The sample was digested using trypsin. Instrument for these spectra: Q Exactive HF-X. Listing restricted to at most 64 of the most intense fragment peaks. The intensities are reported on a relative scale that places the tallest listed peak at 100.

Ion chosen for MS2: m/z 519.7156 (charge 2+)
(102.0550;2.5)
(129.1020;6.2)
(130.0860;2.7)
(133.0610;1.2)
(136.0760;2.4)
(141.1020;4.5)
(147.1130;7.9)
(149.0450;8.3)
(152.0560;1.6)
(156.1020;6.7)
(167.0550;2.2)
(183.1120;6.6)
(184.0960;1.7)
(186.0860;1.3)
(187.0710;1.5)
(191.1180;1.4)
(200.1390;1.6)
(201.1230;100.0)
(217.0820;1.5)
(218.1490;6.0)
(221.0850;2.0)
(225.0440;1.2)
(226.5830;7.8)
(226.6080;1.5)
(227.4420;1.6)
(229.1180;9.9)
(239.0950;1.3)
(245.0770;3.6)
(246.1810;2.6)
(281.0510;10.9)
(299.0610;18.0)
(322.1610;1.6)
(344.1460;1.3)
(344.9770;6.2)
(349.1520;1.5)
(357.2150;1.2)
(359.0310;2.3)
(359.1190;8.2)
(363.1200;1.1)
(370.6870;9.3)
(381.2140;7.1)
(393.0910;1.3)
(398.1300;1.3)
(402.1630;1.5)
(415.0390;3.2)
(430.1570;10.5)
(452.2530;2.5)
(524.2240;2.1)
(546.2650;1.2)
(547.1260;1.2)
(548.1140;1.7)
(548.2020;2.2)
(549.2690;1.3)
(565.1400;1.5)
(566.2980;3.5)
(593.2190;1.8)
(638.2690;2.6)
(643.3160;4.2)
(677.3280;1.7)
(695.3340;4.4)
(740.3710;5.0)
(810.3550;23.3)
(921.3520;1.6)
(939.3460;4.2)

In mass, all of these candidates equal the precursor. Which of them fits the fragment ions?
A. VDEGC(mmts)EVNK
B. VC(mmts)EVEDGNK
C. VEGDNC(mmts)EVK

C; VEGDNC(mmts)EVK.

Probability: 99%
Peaks accounted for:
- y1, 147.11
- y2, 246.18
- y4, 524.22
- y5, 638.27
- y8, 939.35
- b2, 229.12
- y1-H2O, 129.10
- y1-NH3, 130.09
- y3-H2O, 357.22
- y8-H2O, 921.35
- a2, 201.12
- NC(mmts)E internal, 393.09
- imm. E, 102.06